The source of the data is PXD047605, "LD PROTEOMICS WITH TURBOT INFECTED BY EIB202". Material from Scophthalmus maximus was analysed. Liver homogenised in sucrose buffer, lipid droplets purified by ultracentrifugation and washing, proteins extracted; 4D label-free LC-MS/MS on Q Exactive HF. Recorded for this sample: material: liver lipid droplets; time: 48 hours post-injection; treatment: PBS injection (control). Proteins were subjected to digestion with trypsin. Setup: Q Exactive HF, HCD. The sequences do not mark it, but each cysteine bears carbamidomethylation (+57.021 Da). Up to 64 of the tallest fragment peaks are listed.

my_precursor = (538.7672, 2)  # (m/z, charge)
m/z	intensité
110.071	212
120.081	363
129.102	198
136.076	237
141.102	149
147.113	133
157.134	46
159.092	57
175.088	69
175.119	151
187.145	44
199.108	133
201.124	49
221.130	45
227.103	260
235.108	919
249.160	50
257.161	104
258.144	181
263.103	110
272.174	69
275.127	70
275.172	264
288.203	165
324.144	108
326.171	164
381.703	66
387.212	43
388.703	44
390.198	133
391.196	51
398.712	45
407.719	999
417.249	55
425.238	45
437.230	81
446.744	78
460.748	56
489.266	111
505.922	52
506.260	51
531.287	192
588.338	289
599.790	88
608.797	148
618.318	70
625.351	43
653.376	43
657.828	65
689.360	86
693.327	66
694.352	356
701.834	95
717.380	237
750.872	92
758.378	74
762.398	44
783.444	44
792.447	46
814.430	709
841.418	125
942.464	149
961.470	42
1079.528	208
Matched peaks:
y1 +K 147.113
y2 +Q 275.172
y3 +D 390.198
y4 +V 489.266
y5 +V 588.338
y6 +E 717.380
y7 +P 814.430
y7++ 407.719
b2 +DF 263.103
y1-H2O 129.102
y2-H2O 257.161
y2-NH3 258.144
y7-H2O++ 398.712
a2 235.108
PE-CO internal 199.108
PE internal 227.103
PEV internal 326.171
PEVV internal 425.238
imm. F 120.081
Possible sequences:
#1 DFPEVVDQK (high, 99%)
PTMs: none
Formula: C48H73N11O17
Bonds covered: 7 of 8
Neutral mass: 1075.520 Da
Order not shown by the fragments: D1-F2
Likely co-fragmented peptide: HVVGFLGGSAAQVSER (3+, m/z 538.62): y1 175.119, y3 391.196, y5 618.318, b6 653.376, y6 689.360, y10 961.470